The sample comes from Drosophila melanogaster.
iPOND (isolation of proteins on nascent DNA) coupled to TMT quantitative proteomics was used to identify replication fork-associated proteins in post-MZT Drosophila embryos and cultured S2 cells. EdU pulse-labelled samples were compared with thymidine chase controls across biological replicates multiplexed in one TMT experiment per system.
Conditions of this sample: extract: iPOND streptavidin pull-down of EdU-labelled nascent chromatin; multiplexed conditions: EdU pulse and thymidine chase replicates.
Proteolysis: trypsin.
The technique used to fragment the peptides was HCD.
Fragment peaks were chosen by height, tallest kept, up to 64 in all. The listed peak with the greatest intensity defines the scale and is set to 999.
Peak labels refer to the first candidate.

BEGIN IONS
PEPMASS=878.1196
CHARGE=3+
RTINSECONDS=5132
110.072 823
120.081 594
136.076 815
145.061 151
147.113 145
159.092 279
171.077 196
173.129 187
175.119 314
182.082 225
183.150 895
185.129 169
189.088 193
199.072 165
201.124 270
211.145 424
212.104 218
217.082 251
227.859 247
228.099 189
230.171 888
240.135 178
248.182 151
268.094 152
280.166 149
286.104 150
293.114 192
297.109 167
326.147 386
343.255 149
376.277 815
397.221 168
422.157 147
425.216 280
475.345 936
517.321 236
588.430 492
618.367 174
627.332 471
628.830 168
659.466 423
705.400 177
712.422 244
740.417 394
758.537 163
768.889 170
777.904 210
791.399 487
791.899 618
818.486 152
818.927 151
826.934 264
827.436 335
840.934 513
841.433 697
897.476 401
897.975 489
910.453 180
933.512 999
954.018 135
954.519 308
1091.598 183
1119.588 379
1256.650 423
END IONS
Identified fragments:
182.082 → y1
297.109 → y2
517.321 → b3
618.367 → b4
705.400 → b5
818.486 → b6
933.512 → b7
1119.588 → b8
1256.650 → b9
628.830 → b9++
791.399 → b12++
840.934 → b13++
897.476 → b14++
954.018 → b15++
1091.598 → a8
326.147 → int. PNN
425.216 → int. PNNV
110.072 → imm(H)
136.076 → imm(Y)
159.092 → imm(W)
230.171 → tag ion
791.899 → b12++ isotope
841.433 → b13++ isotope
897.975 → b14++ isotope
Ranking:
  (+229.16)-STVTSLDWHPNNVLLLAGSTDY - confident
PTMs: a TMT 6/10/11-plex tag on the N-terminus
Precursor mass error: -0.5 ppm
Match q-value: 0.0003
Measured neutral mass: 2631.337 Da
Order taken from the database: S1-V3, P10-N12, L16-T20